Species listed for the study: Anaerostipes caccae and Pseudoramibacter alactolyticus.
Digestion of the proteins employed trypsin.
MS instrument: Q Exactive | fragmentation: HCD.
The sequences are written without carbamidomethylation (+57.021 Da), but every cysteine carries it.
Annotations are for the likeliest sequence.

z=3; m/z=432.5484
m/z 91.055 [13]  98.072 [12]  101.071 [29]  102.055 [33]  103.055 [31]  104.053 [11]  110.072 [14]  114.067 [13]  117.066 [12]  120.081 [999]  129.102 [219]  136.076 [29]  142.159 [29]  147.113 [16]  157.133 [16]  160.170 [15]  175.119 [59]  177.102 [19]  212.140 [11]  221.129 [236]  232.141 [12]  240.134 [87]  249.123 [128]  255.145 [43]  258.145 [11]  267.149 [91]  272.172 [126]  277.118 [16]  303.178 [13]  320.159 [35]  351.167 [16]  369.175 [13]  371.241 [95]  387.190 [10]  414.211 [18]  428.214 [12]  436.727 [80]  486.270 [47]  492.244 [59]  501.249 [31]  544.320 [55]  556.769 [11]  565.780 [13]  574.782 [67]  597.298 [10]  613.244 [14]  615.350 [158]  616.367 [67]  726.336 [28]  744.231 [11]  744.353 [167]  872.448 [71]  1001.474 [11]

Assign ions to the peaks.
[(102.06, "immonium E"), (120.08, "immonium F"), (175.12, "y1"), (240.13, "EK-H2O internal"), (249.12, "FE-CO internal"), (255.15, "y2-NH3"), (258.15, "EK internal"), (267.15, "a2"), (272.17, "y2"), (277.12, "FE internal"), (369.18, "EKE-H2O internal"), (371.24, "y3"), (387.19, "EKE internal"), (428.21, "y7-NH3(2+)"), (436.73, "y7(2+)"), (486.27, "y4"), (492.24, "y8-H2O(2+)"), (501.25, "y8(2+)"), (565.78, "y9-H2O(2+)"), (574.78, "y9(2+)"), (597.30, "y5-H2O"), (726.34, "y6-H2O"), (744.35, "y6"), (872.45, "y7")]

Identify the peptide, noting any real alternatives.
FFEKEEDVPR, almost certain, 99%

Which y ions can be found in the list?
y1, y2, y3, y4, y6, y7, y8 and y9.

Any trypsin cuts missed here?
1 missed, following K4.

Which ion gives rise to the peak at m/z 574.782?
Identity of m/z 574.782: y9(2+) - the last 9 residues (FEKEEDVPR), charge 2+.

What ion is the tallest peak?
m/z 120.081, ion immonium F, the immonium ion of phenylalanine.